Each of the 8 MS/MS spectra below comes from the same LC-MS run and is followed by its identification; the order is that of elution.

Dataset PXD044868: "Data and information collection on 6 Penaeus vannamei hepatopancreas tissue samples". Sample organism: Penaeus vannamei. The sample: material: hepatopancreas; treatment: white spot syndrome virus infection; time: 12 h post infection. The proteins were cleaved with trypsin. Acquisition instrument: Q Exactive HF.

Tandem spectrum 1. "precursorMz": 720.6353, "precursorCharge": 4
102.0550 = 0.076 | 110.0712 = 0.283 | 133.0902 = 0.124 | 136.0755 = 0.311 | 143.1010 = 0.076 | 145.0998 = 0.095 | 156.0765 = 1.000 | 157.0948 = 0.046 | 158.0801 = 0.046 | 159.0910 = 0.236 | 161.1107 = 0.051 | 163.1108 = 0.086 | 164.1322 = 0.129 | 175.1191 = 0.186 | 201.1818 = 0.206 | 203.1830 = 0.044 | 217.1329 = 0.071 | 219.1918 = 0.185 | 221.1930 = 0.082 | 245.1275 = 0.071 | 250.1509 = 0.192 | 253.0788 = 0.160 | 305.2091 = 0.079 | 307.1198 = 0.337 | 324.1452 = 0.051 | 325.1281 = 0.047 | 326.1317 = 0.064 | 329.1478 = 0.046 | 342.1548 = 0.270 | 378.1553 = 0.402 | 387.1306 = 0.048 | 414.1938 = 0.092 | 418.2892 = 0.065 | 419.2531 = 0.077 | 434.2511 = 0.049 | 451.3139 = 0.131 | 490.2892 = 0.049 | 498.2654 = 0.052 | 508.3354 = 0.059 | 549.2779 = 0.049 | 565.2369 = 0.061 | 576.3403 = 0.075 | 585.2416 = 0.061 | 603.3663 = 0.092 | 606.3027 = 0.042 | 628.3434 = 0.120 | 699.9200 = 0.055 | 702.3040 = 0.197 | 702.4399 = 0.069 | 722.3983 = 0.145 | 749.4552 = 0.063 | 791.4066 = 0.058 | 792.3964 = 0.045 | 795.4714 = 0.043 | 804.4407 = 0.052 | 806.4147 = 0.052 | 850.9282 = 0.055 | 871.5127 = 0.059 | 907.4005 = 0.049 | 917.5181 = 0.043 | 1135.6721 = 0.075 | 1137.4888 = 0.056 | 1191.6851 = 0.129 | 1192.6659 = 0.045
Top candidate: (+304.21)-EDGWDTEPFVLTEK(+304.21)DGK(+304.21) at M+1 (confidence 0.90)
Formula: C108[13C]21H200N29[15N]3O41
Calculated monoisotopic mass: 2877.5164 Da
Matched intensity: 13%
Neutral mass: 2878.512 Da (M+1 peak)
Order not fixed by the main ion series: W4-D5, T6-E7, P8-F9, L11-D15
Labelled peaks:
102.0550: imm. E
159.0910: imm. W
305.2091: cleaved tag
434.2511: b1
451.3139: y1
508.3354: y2
549.2779: b2
606.3027: b3
699.9200: y7 2+
749.4552: y8 2+
871.5127: y10 2+
907.4005: b5
1137.4888: b7

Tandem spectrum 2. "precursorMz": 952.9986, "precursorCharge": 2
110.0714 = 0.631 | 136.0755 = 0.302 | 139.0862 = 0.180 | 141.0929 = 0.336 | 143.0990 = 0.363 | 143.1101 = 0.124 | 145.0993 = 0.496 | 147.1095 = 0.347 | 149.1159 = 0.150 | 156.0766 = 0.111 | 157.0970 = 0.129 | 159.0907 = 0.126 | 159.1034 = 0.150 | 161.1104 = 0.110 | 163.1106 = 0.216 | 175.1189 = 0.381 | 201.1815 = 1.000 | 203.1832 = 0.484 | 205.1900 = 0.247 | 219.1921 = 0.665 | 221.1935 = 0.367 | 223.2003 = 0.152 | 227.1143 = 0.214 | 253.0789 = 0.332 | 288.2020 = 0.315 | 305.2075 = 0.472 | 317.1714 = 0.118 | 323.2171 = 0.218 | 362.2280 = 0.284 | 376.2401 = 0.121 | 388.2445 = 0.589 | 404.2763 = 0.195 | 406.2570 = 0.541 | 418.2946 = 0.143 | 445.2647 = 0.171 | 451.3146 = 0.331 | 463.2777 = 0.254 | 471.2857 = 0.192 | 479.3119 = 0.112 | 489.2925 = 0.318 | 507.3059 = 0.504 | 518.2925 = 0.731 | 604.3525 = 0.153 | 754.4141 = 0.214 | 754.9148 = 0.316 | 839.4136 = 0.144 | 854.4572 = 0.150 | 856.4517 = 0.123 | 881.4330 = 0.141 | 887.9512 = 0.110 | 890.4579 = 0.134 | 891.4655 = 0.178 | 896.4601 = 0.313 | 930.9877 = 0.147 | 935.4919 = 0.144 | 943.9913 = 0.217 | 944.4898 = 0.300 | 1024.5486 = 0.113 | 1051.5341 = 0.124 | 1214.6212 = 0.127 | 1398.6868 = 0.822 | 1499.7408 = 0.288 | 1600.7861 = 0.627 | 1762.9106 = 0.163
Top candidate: (+304.21)-TTPSYVAFTDTERL (confidence 0.99)
Formula: C78[13C]7H133N20[15N]O28
Calculated monoisotopic mass: 1903.9834 Da
Matched intensity: 29%
Neutral mass: 1903.983 Da
Order not fixed by the main ion series: V6-A7, F8-D10, T11-E12, R13-L14
Labelled peaks:
136.0755: imm. Y
288.2020: y2
406.2570: b1
479.3119: a2
489.2925: b2-H2O
507.3059: b2
518.2925: y4
604.3525: b3
854.4572: b5
881.4330: y7
943.9913: parent-H2O 2+
944.4898: parent-NH3 2+
1024.5486: b7
1051.5341: y9
1214.6212: y10
1398.6868: y12
1499.7408: y13

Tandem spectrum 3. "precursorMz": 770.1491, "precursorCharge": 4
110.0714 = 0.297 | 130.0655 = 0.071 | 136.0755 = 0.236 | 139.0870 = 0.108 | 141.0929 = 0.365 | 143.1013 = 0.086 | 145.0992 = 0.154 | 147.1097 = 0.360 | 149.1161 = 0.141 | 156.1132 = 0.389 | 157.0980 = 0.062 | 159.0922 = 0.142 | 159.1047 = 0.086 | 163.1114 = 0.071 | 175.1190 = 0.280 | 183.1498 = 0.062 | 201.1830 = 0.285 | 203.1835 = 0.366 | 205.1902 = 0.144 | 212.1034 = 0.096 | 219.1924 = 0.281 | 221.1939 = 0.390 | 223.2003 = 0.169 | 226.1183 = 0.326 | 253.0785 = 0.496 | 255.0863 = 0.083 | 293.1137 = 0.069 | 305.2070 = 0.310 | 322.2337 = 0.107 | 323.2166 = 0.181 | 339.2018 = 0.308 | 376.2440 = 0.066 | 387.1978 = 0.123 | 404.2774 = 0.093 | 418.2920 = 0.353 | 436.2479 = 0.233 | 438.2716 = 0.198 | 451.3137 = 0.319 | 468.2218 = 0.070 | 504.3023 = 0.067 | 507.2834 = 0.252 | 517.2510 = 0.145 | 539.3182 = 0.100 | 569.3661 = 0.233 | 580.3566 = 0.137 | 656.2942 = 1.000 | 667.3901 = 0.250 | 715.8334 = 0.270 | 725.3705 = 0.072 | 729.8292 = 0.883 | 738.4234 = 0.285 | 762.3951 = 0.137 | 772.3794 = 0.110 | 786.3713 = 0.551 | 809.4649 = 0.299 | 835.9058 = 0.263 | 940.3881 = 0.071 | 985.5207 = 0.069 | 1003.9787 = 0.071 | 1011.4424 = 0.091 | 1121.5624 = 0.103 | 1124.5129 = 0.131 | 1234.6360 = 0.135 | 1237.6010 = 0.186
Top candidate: (+304.21)-AQHNYDYDFIVIGGGSGGLAASK(+304.21)E (confidence 0.90)
Formula: C123[13C]14H209N35[15N]2O43
Calculated monoisotopic mass: 3076.5715 Da
Matched intensity: 32%
Species: Penaeus vannamei
Neutral mass: 3076.567 Da
Order not fixed by the main ion series: H3-D6, Y7-D8, I12-L19, K23-E24
Labelled peaks:
110.0714: imm. H
136.0755: imm. Y
376.2440: b1
504.3023: b2
517.2510: b6 2+
580.3566: y2
656.2942: b8 2+
667.3901: y3
729.8292: b9 2+
738.4234: y4
786.3713: b10 2+
809.4649: y5
835.9058: b11 2+

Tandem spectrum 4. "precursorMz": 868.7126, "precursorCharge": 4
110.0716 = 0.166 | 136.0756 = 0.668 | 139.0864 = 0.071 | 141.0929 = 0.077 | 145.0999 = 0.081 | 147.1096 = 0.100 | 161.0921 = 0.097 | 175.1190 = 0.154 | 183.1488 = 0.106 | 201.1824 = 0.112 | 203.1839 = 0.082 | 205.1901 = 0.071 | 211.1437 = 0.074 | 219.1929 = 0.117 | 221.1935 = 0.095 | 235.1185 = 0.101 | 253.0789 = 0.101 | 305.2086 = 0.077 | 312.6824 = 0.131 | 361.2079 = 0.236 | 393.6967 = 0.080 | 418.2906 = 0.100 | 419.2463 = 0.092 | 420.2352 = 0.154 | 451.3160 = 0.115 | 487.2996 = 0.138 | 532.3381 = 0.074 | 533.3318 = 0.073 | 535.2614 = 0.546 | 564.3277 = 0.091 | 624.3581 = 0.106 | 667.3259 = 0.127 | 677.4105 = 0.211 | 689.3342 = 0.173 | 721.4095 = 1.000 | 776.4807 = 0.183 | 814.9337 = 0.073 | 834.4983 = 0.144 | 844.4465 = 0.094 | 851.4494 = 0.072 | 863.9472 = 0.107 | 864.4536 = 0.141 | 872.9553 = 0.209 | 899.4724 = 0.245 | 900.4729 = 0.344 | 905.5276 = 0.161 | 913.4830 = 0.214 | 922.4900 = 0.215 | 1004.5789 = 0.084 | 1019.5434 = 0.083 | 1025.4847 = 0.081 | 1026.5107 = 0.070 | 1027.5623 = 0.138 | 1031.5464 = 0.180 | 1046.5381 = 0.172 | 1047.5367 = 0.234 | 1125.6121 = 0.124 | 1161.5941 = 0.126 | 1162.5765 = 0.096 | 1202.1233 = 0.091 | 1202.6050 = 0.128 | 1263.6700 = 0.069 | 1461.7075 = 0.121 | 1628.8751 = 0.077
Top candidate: (+304.21)-TTGIVLDSGDGVSHTVPIYEGYALPHAIQR at M+1 (confidence 0.99)
Formula: C148[13C]7H244N41[15N]O48
Calculated monoisotopic mass: 3469.8148 Da
Matched intensity: 50%
Neutral mass: 3470.821 Da (M+1 peak)
Order not fixed by the main ion series: T1-G3, L6-D7, S8-D10, G11-T15, P17-I18, Y19-E20, A27-Q29
Labelled peaks:
110.0716: imm. H
136.0756: imm. Y
175.1190: y1
183.1488: internal PI-CO
211.1437: internal PI
235.1185: internal PH
312.6824: y5 2+
361.2079: y6 2+
487.2996: y4
564.3277: b3
624.3581: y5
677.4105: b4
721.4095: y6
776.4807: b5
834.4983: y7
863.9472: parent-H2O 4+
872.9553: b15 2+
905.5276: y8
913.4830: b16-H2O 2+
922.4900: b16 2+
1004.5789: b7
1027.5623: b18 2+
1125.6121: y10
1202.1233: b21 2+
1263.6700: b10

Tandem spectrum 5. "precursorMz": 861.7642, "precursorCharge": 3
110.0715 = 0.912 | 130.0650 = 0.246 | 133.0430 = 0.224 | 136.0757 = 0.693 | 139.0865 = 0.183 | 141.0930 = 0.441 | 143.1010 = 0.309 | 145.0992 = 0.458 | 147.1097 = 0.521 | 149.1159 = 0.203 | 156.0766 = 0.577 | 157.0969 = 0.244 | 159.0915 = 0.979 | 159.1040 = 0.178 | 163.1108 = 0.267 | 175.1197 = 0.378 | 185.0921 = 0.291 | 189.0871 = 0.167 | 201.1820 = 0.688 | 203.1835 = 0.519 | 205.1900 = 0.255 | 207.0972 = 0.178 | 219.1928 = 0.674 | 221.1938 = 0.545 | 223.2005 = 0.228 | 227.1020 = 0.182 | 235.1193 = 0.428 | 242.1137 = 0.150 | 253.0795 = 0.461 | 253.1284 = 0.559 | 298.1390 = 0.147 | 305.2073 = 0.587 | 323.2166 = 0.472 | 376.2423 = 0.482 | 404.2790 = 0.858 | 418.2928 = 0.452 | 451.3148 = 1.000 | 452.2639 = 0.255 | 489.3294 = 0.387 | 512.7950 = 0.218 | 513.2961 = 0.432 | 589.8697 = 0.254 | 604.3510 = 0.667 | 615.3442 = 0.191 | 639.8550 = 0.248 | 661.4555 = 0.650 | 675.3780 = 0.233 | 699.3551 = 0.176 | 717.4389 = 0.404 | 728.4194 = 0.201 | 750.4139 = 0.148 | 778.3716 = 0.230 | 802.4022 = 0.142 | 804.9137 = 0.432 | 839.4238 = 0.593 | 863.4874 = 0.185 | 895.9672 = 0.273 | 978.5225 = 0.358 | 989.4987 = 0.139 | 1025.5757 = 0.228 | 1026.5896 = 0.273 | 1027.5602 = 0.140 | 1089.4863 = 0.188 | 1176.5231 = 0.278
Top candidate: (+304.21)-AITC(+57.02)IDLTTLSGDDTNANVQR at M+1 (confidence 0.85); else anything else (confidence 0.15)
Formula: C99[13C]7H180N31[15N]O40S
Calculated monoisotopic mass: 2581.2960 Da
Matched intensity: 12%
Species: Penaeus vannamei
Neutral mass: 2582.271 Da (M+1 peak)
Order not fixed by the main ion series: T3-C4, L7-L10, G12-D14, T15-Q20
Labelled peaks:
133.0430: imm. C(cam)
175.1197: y1
376.2423: b1
489.3294: b2
750.4139: b4
802.4022: y7
863.4874: b5
978.5225: b6
1089.4863: y10
1176.5231: y11

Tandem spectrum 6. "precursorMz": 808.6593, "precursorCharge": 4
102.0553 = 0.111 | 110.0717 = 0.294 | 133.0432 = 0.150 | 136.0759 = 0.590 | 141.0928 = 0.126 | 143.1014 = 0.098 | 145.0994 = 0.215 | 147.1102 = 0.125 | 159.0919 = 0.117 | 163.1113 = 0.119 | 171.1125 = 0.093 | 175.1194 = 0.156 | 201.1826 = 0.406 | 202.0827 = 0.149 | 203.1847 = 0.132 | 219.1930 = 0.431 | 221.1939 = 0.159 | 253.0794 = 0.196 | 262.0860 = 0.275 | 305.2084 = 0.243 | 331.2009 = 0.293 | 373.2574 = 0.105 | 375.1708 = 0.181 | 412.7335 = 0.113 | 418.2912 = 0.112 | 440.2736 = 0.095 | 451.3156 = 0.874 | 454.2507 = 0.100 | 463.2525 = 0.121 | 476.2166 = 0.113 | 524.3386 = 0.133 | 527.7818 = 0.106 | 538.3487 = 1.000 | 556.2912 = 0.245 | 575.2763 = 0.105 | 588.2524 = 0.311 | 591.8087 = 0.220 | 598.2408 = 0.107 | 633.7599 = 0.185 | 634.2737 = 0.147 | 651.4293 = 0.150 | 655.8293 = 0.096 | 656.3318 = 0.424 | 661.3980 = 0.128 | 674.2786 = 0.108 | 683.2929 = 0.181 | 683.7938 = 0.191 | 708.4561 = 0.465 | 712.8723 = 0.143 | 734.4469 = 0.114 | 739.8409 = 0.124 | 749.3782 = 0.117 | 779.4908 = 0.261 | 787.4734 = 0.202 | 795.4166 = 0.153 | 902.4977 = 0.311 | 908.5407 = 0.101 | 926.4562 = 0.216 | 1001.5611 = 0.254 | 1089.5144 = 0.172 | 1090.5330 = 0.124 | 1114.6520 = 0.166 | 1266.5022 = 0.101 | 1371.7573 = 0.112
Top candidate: NM(+15.99)ITGTSQADC(+57.02)AVLIVAAGTGEFEAGISK(+304.21) (confidence 0.90)
Formula: C130[13C]7H227N36[15N]O48S2
Calculated monoisotopic mass: 3230.6106 Da
Matched intensity: 29%
Neutral mass: 3230.608 Da
Order not fixed by the main ion series: N1-M2, G5-A12, V13-F23
Labelled peaks:
102.0553: imm. E
133.0432: imm. C(cam)
262.0860: b2
375.1708: b3
451.3156: y1
476.2166: b4
538.3487: y2
651.4293: y3
708.4561: y4
779.4908: y5
908.5407: y6
1266.5022: b12

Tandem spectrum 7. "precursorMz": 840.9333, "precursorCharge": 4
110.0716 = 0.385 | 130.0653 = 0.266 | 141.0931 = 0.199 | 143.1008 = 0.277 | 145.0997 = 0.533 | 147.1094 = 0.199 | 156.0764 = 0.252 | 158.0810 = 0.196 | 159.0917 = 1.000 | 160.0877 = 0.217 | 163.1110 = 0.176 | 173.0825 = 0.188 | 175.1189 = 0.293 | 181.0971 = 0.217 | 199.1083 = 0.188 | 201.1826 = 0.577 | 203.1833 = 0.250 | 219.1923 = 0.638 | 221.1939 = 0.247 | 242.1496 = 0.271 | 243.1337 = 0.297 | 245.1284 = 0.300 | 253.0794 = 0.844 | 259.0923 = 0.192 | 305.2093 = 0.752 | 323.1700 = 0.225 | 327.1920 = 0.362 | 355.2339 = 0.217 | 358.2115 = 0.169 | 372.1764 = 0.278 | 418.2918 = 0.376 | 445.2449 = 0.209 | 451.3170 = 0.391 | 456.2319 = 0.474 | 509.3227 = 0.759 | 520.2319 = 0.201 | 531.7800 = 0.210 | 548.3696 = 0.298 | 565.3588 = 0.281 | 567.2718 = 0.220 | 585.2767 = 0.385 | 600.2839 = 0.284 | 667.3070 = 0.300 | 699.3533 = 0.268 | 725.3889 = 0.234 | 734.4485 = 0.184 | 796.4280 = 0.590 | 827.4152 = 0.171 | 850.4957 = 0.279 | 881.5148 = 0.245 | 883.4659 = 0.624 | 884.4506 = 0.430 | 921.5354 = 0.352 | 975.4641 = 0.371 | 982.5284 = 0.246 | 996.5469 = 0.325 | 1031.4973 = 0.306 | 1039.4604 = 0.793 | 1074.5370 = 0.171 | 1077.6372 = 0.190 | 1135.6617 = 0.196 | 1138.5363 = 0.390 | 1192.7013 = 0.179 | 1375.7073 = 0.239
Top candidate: (+304.21)-M(+15.99)DATANDVPPQYNVQGFPTIFWK(+304.21)P (confidence 0.90)
Formula: C141[13C]14H230N36[15N]2O43S
Calculated monoisotopic mass: 3359.7110 Da
Matched intensity: 22%
Species: Penaeus vannamei
Neutral mass: 3359.704 Da
Order not fixed by the main ion series: M1-D2, A3-D7, P9-F17, P18-I20, K23-P24
Labelled peaks:
159.0917: imm. W
305.2093: cleaved tag
548.3696: y2
567.2718: b2
734.4485: y3
881.5148: y4
975.4641: b7-CH4SO
1039.4604: b7
1074.5370: b8-CH4SO
1077.6372: y6-H2O
1138.5363: b8
1192.7013: y7

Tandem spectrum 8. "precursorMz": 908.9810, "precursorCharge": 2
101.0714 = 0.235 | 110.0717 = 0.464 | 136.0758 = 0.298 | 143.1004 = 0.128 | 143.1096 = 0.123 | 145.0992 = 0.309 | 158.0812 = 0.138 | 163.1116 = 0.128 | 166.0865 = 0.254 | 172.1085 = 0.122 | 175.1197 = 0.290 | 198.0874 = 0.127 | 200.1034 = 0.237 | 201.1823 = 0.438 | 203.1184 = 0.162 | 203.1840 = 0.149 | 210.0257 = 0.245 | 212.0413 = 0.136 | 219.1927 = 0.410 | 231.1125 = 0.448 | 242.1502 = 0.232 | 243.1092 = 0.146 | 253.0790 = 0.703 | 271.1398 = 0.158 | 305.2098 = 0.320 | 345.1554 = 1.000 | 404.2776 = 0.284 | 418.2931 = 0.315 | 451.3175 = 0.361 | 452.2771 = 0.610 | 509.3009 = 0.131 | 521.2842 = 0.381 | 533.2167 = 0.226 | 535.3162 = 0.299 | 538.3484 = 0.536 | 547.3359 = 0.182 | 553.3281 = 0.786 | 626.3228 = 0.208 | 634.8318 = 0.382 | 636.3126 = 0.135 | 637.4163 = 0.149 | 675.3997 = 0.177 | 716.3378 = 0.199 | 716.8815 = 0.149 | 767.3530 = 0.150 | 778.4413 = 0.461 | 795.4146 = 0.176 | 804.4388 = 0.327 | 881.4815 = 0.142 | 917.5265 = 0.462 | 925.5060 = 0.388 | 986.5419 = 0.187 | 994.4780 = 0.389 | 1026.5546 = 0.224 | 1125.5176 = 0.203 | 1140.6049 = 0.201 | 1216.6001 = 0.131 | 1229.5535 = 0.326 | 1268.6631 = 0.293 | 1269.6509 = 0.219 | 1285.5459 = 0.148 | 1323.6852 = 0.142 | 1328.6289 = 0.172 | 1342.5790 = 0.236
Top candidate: (+304.21)-FTPGAFTNQIQAAF (confidence 0.99)
Formula: C78[13C]7H125N20[15N]O23
Calculated monoisotopic mass: 1815.9462 Da
Matched intensity: 21%
Neutral mass: 1815.947 Da
Order not fixed by the main ion series: P3-A5, I10-A13
Labelled peaks:
101.0714: imm. Q
166.0865: y1
452.2771: b1
535.3162: b2-H2O
553.3281: b2
778.4413: b5
925.5060: b6
1026.5546: b7
1140.6049: b8
1268.6631: b9